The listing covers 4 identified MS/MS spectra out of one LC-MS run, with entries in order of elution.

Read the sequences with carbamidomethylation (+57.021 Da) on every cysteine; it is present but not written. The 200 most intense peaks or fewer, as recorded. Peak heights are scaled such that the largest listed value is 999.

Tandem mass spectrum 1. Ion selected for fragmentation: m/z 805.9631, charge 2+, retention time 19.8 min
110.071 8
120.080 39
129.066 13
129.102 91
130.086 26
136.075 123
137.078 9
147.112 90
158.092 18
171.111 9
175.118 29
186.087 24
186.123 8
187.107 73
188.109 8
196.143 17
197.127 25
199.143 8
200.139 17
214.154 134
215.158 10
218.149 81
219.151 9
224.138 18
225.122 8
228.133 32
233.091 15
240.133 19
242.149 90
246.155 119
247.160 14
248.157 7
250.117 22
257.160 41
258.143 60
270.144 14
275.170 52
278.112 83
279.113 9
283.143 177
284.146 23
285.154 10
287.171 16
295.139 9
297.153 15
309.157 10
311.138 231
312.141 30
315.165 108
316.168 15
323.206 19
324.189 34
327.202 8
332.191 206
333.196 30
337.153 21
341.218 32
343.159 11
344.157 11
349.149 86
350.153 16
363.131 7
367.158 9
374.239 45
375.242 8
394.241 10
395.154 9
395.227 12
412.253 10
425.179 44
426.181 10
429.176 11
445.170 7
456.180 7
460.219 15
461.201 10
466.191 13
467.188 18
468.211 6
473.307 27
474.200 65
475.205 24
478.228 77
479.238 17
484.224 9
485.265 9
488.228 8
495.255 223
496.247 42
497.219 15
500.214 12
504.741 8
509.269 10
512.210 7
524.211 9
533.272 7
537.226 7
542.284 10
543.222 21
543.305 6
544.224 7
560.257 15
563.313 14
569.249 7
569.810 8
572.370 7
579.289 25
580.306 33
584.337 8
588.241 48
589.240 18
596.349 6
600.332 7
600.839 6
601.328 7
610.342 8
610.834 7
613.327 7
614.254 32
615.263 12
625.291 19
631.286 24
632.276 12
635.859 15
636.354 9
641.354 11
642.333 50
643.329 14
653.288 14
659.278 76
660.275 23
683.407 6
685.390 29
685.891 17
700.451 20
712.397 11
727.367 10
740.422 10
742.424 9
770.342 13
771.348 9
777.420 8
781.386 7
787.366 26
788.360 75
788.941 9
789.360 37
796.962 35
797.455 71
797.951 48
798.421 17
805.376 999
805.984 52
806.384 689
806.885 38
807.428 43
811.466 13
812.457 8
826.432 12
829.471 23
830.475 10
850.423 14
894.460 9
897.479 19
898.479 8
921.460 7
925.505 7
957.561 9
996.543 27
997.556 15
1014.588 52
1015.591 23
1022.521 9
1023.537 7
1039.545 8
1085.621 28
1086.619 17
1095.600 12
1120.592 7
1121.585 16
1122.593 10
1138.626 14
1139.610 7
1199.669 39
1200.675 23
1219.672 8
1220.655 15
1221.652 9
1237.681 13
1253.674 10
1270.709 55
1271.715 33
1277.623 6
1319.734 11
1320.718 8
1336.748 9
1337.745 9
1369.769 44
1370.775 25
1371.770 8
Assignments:
| m/z | ion |
|---|---|
| 129.102 | y1-18 |
| 130.086 | y1-17 |
| 147.112 | y1 |
| 214.154 | a2 |
| 215.158 | a2 isotope |
| 224.138 | b2-18 |
| 225.122 | b2-17 |
| 228.133 | internal GAV |
| 242.149 | b2 |
| 257.160 | y2-18 |
| 258.143 | y2-17 |
| 275.170 | y2 |
| 285.154 | internal VAN |
| 297.153 | internal GKE-18 |
| 315.165 | internal GKE |
| 316.168 | internal GKE isotope |
| 323.206 | b3-18 |
| 324.189 | b3-17 |
| 327.202 | internal VVQ |
| 341.218 | b3 |
| 374.239 | y3 |
| 375.242 | y3 isotope |
| 394.241 | b4-18 |
| 395.227 | b4-17 |
| 412.253 | b4 |
| 473.307 | y4 |
| 509.269 | b5-17 |
| 569.810 | b12^2 |
| 572.370 | y5 |
| 580.306 | b6-17 |
| 600.332 | y12^2 |
| 610.342 | b13-18^2 |
| 610.834 | b13-17^2 |
| 635.859 | y13^2 |
| 683.407 | y7-17 |
| 685.390 | y14^2 |
| 685.891 | y14^2 isotope |
| 796.962 | precursor-18^2 |
| 797.455 | precursor-17^2 |
| 797.951 | precursor-17^2 isotope |
| 811.466 | y8-18 |
| 812.457 | y8-17 |
| 829.471 | y8 |
| 830.475 | y8 isotope |
| 894.460 | b9-17 |
| 957.561 | y9 |
| 1014.588 | y10 |
| 1015.591 | y10 isotope |
| 1022.521 | b11-17 |
| 1039.545 | b11 |
| 1085.621 | y11 |
| 1086.619 | y11 isotope |
| 1120.592 | b12-18 |
| 1121.585 | b12-17 |
| 1122.593 | b12-17 isotope |
| 1138.626 | b12 |
| 1199.669 | y12 |
| 1200.675 | y12 isotope |
| 1219.672 | b13-18 |
| 1220.655 | b13-17 |
| 1221.652 | b13-17 isotope |
| 1237.681 | b13 |
| 1253.674 | y13-17 |
| 1270.709 | y13 |
| 1271.715 | y13 isotope |
| 1319.734 | b14-17 |
| 1336.748 | b14 |
| 1337.745 | b14 isotope |
| 1369.769 | y14 |
| 1370.775 | y14 isotope |
| 1371.770 | y14 2nd isotope |
Possible identities:
  QIVANAGKEGAVVVQK (confidence 0.99)
Calculated mass: 1609.9152 Da; Order not shown by the fragments: Q1-I2, E9-A11

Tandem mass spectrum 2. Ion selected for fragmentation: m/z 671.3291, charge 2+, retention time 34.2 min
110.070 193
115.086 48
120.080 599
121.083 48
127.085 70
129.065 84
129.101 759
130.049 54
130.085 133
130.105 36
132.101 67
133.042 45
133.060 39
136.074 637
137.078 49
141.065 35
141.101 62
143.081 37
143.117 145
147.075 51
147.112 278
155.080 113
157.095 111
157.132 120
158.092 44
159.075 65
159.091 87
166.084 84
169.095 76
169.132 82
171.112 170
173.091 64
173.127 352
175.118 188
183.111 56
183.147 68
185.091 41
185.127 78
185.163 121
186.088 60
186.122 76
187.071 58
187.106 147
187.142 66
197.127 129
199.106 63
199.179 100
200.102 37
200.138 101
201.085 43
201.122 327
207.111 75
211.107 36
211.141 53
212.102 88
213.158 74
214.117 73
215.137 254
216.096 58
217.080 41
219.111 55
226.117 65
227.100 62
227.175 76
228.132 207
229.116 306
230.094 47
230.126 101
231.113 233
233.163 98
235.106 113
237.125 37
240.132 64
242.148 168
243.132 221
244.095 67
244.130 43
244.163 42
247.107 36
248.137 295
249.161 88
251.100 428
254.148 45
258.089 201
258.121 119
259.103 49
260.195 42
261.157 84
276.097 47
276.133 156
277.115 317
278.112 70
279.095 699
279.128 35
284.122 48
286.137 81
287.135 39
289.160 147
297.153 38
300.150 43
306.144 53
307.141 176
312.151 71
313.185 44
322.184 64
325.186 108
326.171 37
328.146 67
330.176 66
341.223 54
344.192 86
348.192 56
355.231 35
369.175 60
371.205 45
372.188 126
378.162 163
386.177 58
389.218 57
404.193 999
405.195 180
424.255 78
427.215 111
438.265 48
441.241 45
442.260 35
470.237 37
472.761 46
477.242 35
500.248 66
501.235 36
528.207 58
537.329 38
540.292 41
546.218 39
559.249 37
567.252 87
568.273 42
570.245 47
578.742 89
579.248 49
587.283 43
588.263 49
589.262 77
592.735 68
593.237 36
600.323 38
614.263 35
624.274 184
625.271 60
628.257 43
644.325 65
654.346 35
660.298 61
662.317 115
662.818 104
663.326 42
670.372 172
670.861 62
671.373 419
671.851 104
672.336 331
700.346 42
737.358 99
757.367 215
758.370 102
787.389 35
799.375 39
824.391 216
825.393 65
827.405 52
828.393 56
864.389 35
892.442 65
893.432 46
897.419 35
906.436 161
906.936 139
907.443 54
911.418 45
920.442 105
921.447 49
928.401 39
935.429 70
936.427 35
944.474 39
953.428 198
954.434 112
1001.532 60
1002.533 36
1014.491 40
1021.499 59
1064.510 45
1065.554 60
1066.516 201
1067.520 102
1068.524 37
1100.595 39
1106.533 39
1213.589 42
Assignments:
| m/z | ion |
|---|---|
| 120.080 | Imm-F |
| 121.083 | Imm-F isotope |
| 129.101 | y1-18 |
| 130.085 | y1-17 |
| 130.105 | y1-18 isotope |
| 133.042 | Imm-C(cam) |
| 136.074 | Imm-Y |
| 137.078 | Imm-Y isotope |
| 147.112 | y1 |
| 248.137 | a2 |
| 258.121 | b2-18 |
| 259.103 | b2-17 |
| 276.133 | b2 |
| 307.141 | y2 |
| 371.205 | b3-18 |
| 372.188 | b3-17 |
| 389.218 | b3 |
| 404.193 | y3 |
| 405.195 | y3 isotope |
| 500.248 | b4-18 |
| 501.235 | b4-17 |
| 567.252 | y4 |
| 587.283 | b5-18 |
| 588.263 | b5-17 |
| 624.274 | y5 |
| 662.317 | precursor-18^2 |
| 662.818 | precursor-18^2 isotope |
| 663.326 | precursor-18^2 2nd isotope |
| 737.358 | y6 |
| 824.391 | y7 |
| 825.393 | y7 isotope |
| 920.442 | b8-18 |
| 921.447 | b8-18 isotope |
| 935.429 | y8-18 |
| 936.427 | y8-18 isotope |
| 953.428 | y8 |
| 954.434 | y8 isotope |
| 1066.516 | y9 |
| 1067.520 | y9 isotope |
| 1068.524 | y9 2nd isotope |
| 1213.589 | y10 |
Possible identities:
  QFIESLGYPCK (confidence 0.99)
Calculated mass: 1340.6435 Da; Order not shown by the fragments: none

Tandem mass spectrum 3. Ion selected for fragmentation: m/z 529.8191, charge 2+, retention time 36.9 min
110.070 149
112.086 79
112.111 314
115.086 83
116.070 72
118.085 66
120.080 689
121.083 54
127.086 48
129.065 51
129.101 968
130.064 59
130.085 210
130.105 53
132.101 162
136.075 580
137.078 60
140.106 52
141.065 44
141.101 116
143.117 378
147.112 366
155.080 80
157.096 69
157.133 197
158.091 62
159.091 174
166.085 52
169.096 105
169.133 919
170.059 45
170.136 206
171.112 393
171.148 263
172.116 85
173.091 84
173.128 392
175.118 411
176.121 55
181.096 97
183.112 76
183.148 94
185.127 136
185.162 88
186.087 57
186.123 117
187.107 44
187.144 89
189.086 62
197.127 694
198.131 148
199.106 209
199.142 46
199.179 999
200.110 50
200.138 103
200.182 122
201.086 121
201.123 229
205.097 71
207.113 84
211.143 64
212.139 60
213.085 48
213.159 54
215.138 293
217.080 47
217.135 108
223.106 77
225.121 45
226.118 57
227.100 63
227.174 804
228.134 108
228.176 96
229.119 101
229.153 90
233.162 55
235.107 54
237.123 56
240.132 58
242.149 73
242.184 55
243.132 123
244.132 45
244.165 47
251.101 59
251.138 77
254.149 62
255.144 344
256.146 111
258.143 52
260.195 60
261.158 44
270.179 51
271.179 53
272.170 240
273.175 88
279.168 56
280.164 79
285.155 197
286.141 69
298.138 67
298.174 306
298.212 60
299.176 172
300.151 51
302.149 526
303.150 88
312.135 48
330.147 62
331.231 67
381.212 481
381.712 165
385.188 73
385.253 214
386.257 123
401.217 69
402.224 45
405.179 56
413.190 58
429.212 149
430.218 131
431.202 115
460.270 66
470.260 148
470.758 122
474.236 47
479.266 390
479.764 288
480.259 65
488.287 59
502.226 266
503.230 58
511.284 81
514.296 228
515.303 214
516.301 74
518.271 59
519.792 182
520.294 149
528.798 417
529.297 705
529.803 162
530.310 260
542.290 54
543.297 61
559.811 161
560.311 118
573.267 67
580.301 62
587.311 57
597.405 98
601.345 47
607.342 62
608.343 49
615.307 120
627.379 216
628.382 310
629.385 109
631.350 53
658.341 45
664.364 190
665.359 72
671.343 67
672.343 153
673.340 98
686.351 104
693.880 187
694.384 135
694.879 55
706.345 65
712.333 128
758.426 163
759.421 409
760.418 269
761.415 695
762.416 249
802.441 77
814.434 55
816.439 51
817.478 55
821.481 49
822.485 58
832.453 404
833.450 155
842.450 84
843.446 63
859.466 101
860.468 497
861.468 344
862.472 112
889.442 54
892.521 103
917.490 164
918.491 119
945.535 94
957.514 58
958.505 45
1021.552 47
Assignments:
| m/z | ion |
|---|---|
| 120.080 | Imm-F |
| 121.083 | Imm-F isotope |
| 129.101 | y1-18 |
| 130.085 | y1-17 |
| 130.105 | y1-18 isotope |
| 147.112 | y1 |
| 199.179 | a2 |
| 200.182 | a2 isotope |
| 226.118 | internal APG |
| 227.174 | b2 |
| 228.176 | b2 isotope |
| 242.184 | y2-18 |
| 260.195 | y2 |
| 298.212 | b3 |
| 302.149 | internal PGF |
| 303.150 | internal PGF isotope |
| 331.231 | y3 |
| 381.212 | y7^2 |
| 381.712 | y7^2 isotope |
| 460.270 | y4 |
| 502.226 | internal PGFEA |
| 503.230 | internal PGFEA isotope |
| 607.342 | y5 |
| 608.343 | y5 isotope |
| 615.307 | internal PGFEAI |
| 664.364 | y6 |
| 761.415 | y7 |
| 762.416 | y7 isotope |
| 814.434 | y8-18 |
| 832.453 | y8 |
| 833.450 | y8 isotope |
| 945.535 | y9 |
Possible identities:
  LLAPGFEAIK (confidence 0.99)
Calculated mass: 1057.6172 Da; Order not shown by the fragments: none

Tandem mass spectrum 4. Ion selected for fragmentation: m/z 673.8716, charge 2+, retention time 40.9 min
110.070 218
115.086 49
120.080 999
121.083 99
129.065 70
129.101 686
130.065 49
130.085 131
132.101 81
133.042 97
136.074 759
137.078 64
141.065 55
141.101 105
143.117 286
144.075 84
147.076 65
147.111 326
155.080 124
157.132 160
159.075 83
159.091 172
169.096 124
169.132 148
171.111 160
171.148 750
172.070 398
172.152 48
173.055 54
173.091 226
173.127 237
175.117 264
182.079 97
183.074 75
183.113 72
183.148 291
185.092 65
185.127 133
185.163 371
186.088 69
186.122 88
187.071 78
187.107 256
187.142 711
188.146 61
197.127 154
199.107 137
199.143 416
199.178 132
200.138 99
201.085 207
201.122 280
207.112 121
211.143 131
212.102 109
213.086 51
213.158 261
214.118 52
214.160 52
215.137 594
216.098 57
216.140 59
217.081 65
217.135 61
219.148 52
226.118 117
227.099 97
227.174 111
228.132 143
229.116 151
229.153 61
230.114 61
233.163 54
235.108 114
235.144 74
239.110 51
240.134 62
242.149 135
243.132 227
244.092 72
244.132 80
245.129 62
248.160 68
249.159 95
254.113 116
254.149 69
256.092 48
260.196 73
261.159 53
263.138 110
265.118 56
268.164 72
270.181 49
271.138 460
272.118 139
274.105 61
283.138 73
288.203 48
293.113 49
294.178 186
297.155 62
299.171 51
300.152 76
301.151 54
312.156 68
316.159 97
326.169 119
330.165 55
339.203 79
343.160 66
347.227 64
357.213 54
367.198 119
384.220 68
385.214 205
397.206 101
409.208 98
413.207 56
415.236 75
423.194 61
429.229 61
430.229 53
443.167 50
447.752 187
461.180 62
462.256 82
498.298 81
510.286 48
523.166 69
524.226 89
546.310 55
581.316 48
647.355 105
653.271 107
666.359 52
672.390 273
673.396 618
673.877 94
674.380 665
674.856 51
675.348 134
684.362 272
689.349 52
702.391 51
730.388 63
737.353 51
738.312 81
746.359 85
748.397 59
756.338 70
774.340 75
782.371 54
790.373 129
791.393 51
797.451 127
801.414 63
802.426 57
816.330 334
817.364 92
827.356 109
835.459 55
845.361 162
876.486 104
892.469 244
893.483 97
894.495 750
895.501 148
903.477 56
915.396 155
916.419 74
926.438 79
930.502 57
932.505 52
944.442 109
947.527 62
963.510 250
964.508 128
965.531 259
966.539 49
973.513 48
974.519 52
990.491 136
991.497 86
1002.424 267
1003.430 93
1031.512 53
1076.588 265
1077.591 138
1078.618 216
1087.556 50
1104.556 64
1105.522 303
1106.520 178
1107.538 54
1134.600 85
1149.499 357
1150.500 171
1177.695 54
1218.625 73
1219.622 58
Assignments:
| m/z | ion |
|---|---|
| 129.101 | y1-18 |
| 130.085 | y1-17 |
| 136.074 | Imm-Y |
| 137.078 | Imm-Y isotope |
| 144.075 | a2 |
| 147.111 | y1 |
| 172.070 | b2 |
| 254.113 | b3-17 |
| 260.196 | y2 |
| 271.138 | b3 |
| 347.227 | y3 |
| 367.198 | b4-17 |
| 384.220 | b4 |
| 462.256 | y4 |
| 892.469 | y8 |
| 963.510 | y9 |
| 964.508 | y9 isotope |
| 1076.588 | y10 |
| 1077.591 | y10 isotope |
Possible identities:
  NGVLAGYPLDSLK (confidence 0.99)
Calculated mass: 1345.7242 Da; Order not shown by the fragments: N1-G2, G6-L9

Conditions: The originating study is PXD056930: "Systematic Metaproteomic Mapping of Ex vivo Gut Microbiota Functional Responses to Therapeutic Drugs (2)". Recorded for this sample: organism: human gut metagenome; material: feces (ex vivo cultured gut microbiota). Digestion enzyme: trypsin. Note that the data were acquired on Orbitrap Exploris 480 with HCD fragmentation.